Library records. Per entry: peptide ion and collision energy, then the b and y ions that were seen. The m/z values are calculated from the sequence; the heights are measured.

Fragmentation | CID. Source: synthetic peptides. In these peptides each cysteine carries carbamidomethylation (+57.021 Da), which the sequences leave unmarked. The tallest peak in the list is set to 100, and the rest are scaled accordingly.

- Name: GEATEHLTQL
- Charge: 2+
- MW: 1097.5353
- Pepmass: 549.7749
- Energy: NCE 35
mz           height       assignment
--------------------------------------
187.07       10           b2
258.11       5            b3
260.16       18           y2
359.16       3            b4
361.21       10           y3
369.67       2            b7²⁺
420.20       5            b8²⁺
421.22       2            y7²⁺
456.74       12           y8²⁺
474.29       4            y4
484.23       100          b9²⁺
488.20       2            b5
611.35       4            y5
625.26       5            b6
738.34       20           b7
740.39       5            y6
839.39       58           b8
841.44       11           y7
912.48       14           y8
967.45       21           b9

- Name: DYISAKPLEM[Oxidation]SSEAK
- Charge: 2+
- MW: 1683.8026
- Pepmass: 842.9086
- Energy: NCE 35
mz           height       assignment
--------------------------------------
279.10       8            b2
347.19       2            y3
388.20       1            b7²⁺
392.18       6            b3
399.17       3            y7²⁺
434.22       3            y4
444.74       4            b8²⁺
455.71       1            y8²⁺
479.21       4            b4
504.24       5            y9²⁺
509.27       3            b9²⁺
521.26       4            y5
550.25       7            b5
568.29       6            y10²⁺
582.78       4            b10²⁺
603.81       4            y11²⁺
626.30       5            b11²⁺
647.32       17           y12²⁺
668.29       11           y6
669.82       4            b12²⁺
678.35       9            b6
703.86       16           y13²⁺
734.34       8            b13²⁺
769.86       8            b14²⁺
775.40       6            b7
785.40       48           y14²⁺
797.33       9            y7
888.48       3            b8
910.42       3            y8
1007.47      100          y9
1017.53      6            b9
1135.57      17           y10
1164.56      2            b10
1206.60      8            y11
1251.59      2            b11
1293.64      13           y12
1338.62      1            b12
1467.67      6            b13
1538.70      5            b14

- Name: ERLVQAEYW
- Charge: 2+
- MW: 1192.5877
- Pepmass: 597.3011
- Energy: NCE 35
mz           height       assignment
--------------------------------------
205.10       44           y1
249.66       1            b4²⁺
286.15       3            b2
368.16       74           y2
399.24       3            b3
413.72       4            b7²⁺
495.26       32           b8²⁺
497.20       12           y3
498.30       26           b4
532.78       3            y8²⁺
568.24       100          y4
626.36       27           b5
696.30       16           y5
697.40       21           b6
795.37       4            y6
826.44       74           b7
908.45       4            y7
989.51       89           b8

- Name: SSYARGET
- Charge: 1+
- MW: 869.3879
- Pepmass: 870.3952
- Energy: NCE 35
mz           height       assignment
--------------------------------------
338.13       5            b3
409.17       7            b4
462.23       2            y4
533.27       4            y5
565.27       47           b5
622.29       7            b6
696.33       5            y6
751.34       100          b7
783.36       2            y7

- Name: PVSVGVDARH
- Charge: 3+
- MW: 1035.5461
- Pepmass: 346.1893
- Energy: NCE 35
mz           height       assignment
--------------------------------------
156.08       24           y1
156.59       3            y2²⁺
192.11       86           y3²⁺
197.13       21           b2
249.62       45           y4²⁺
284.16       6            b3
299.16       12           y5²⁺
312.18       8            y2
377.20       17           y7²⁺
383.21       26           y3
420.72       100          y8²⁺
440.25       38           b5
441.25       38           b9²⁺
470.25       91           y9²⁺
498.24       64           y4
539.32       8            b6
597.31       2            y5
654.33       39           y6

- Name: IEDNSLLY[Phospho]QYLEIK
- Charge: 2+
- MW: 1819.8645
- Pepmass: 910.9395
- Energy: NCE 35
mz           height       assignment
--------------------------------------
260.20       1            y2
358.16       6            b3
389.24       16           y3
472.20       5            b4
502.32       11           y4
518.74       1            y7²⁺
559.24       8            b5
575.28       2            y8²⁺
631.83       2            y9²⁺
665.39       16           y5
672.32       12           b6
675.34       4            y10²⁺
732.36       9            y11²⁺
785.40       14           b7
789.88       13           y12²⁺
793.45       26           y6
854.40       24           y13²⁺
1028.43      9            b8
1036.48      100          y7
1149.56      95           y8
1156.49      10           b9
1262.64      41           y9
1319.56      10           b10
1349.68      16           y10
1432.64      23           b11
1463.72      9            y11
1561.68      18           b12
1578.75      13           y12
1674.77      13           b13

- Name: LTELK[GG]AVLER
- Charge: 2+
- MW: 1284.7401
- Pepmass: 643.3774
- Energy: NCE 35
mz           height       assignment
--------------------------------------
215.14       4            b2
304.16       22           y2
344.18       8            b3
385.72       2            b6²⁺
415.25       4            y6²⁺
417.25       55           y3
457.27       10           b4
471.79       11           y7²⁺
516.31       31           y4
536.31       18           y8²⁺
556.32       3            b9²⁺
587.35       100          y5
699.40       30           b5
770.44       16           b6
829.49       37           y6
869.51       32           b7
942.57       20           y7
982.59       20           b8
1071.62      14           y8
1111.64      13           b9